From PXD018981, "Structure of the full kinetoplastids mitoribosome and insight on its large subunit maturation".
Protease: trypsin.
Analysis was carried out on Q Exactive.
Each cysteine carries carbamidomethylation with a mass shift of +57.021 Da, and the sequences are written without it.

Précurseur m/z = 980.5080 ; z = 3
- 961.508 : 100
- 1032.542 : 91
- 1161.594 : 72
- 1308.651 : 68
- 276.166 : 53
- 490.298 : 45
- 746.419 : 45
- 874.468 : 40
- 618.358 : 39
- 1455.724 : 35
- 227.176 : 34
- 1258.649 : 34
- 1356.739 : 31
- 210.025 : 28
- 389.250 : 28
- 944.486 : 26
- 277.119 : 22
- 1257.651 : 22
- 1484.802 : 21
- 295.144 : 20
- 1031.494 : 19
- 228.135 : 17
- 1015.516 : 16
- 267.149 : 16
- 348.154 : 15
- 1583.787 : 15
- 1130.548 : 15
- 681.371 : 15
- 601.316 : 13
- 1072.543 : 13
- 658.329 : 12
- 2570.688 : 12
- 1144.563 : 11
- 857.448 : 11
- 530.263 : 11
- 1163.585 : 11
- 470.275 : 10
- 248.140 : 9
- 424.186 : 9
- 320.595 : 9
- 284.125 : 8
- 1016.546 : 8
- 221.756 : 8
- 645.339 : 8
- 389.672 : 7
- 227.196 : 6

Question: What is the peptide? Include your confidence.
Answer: LLWGGTAKPDAFVQFFEASQQQTLTR (0.99)

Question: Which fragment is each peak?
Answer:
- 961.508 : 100 [y8]
- 1032.542 : 91 [y9]
- 1161.594 : 72 [y10]
- 1308.651 : 68 [y11]
- 276.166 : 53 [y2]
- 490.298 : 45 [y4]
- 746.419 : 45 [y6]
- 874.468 : 40 [y7]
- 618.358 : 39 [y5]
- 1455.724 : 35 [y12]
- 227.176 : 34 [b2]
- 1258.649 : 34 [b12 isotope]
- 1356.739 : 31 [b13]
- 210.025 : 28 [?]
- 389.250 : 28 [y3]
- 944.486 : 26 [y8-NH3]
- 277.119 : 22 [FE internal]
- 1257.651 : 22 [b12]
- 1484.802 : 21 [b14]
- 295.144 : 20 [FF internal]
- 1031.494 : 19 [?]
- 228.135 : 17 [VQ internal]
- 1015.516 : 16 [y9-NH3]
- 267.149 : 16 [FF-CO internal]
- 348.154 : 15 [FEA internal]
- 1583.787 : 15 [y13]
- 1130.548 : 15 [?]
- 681.371 : 15 [b7-H2O]
- 601.316 : 13 [?]
- 1072.543 : 13 [?]
- 658.329 : 12 [?]
- 2570.688 : 12 [?]
- 1144.563 : 11 [y10-NH3]
- 857.448 : 11 [y7-NH3]
- 530.263 : 11 [PDAFV internal]
- 1163.585 : 11 [?]
- 470.275 : 10 [b4]
- 248.140 : 9 [?]
- 424.186 : 9 [FFE internal]
- 320.595 : 9 [?]
- 284.125 : 8 [PDA internal]
- 1016.546 : 8 [?]
- 221.756 : 8 [?]
- 645.339 : 8 [?]
- 389.672 : 7 [?]
- 227.196 : 6 [?]

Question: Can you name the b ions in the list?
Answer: b2, b4, b12, b13 and b14.

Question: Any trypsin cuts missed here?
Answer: No missed cleavages.

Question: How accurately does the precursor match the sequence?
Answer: The theoretical value, m/z 980.5065, yields a relative error of +1.5 ppm.